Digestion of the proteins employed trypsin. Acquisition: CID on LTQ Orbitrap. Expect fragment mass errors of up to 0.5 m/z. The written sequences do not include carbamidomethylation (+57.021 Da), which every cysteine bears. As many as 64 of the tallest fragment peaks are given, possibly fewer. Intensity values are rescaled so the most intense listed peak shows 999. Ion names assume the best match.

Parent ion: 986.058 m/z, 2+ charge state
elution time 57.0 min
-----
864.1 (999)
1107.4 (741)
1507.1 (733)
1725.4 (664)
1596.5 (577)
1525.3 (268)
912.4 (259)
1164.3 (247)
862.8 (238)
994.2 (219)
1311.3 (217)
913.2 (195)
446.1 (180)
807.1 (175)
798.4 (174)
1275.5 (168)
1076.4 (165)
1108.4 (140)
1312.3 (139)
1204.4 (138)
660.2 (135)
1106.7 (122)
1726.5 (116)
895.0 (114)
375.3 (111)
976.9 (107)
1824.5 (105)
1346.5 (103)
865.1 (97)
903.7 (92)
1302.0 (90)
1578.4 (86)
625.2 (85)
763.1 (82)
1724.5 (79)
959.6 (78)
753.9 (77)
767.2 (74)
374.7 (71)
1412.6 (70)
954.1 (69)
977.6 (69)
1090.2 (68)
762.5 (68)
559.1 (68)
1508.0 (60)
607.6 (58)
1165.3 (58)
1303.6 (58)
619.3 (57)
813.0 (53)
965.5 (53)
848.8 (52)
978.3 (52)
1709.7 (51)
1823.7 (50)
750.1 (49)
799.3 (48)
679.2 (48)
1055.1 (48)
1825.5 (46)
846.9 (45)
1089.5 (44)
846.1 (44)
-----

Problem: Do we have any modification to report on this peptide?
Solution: Yes, it bears oxidation on M14.

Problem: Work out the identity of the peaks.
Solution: 864.1 y8 | 1107.4 b12 | 1725.4 b18 | 1596.5 b17 | 1164.3 b13 | 994.2 b11 | 1311.3 b14 | 446.1 y4 | 807.1 y7 | 1275.5 y12 | 1076.4 y10 | 1108.4 b12 iso1 | 1312.3 b14 iso1 | 1204.4 y11 | 660.2 y6 | 1726.5 b18 iso1 | 976.9 parent-H2O²⁺ | 1346.5 y13 | 865.1 y8 iso1 | 1578.4 b17-H2O | 625.2 b7 | 767.2 b9 | 1412.6 b15 | 1090.2 b12-NH3 | 559.1 y5 | 1165.3 b13 iso1 | 750.1 b9-NH3 | 679.2 b8-NH3 | 1089.5 b12-H2O | 846.1 y8-H2O

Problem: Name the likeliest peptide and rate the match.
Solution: NALAALAAAQVLGM(+15.99)TIAEVK 0.99

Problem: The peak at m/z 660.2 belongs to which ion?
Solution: Ion: y6. m/z: 660.2. Corresponds to the last 6 residues (TIAEVK), charge 1+.

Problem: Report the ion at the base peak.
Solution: It is y8 at m/z 864.1: the last 8 residues (GMTIAEVK), charge 1+.

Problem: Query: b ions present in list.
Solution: b7, b9, b11, b12, b13, b14, b15, b17 and b18.